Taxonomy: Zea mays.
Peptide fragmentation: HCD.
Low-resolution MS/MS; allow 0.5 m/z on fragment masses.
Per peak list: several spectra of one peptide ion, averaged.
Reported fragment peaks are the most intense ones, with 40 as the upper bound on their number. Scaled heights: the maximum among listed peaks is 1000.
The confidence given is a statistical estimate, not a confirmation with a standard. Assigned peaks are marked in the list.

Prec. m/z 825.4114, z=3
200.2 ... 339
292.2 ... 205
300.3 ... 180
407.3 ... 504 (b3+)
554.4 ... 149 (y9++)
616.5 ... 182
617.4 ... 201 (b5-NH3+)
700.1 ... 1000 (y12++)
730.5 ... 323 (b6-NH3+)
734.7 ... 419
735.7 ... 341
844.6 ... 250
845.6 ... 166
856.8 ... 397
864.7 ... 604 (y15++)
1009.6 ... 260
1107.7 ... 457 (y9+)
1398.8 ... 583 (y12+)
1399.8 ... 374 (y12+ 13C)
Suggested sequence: DYQINIIDTPGHVDFTIEVER (60%); else none of these (40%)